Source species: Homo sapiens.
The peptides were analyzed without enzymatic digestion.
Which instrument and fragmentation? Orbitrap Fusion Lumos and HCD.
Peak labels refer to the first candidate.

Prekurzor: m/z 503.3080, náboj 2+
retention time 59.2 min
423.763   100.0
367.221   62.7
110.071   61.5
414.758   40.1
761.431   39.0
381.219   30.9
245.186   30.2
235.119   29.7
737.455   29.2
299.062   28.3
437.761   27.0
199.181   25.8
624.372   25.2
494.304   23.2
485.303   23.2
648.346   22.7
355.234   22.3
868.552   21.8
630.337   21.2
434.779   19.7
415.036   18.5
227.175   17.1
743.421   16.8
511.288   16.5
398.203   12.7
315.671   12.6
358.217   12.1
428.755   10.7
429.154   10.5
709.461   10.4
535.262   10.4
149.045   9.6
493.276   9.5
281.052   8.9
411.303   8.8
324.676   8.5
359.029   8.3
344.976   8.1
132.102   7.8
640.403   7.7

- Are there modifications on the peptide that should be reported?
  No modification to report.

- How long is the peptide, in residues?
  9 residues long.

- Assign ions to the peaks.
  110.071 immonium H | 132.102 y1 | 227.175 y2-H2O | 235.119 b2 | 245.186 y2 | 315.671 b6-H2O++ | 324.676 b6++ | 381.219 b7++ | 398.203 internal PDGK | 428.755 b8-H2O++ | 434.779 y8++ | 437.761 b8++ | 494.304 parent-H2O++ | 511.288 internal PDGKI | 535.262 b5 | 624.372 internal PDGKIL | 630.337 b6-H2O | 648.346 b6 | 743.421 b7-H2O | 761.431 b7 | 868.552 y8

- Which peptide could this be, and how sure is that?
  HPDGKILII - fairly confident

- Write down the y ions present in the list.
  y1, y2 and y8.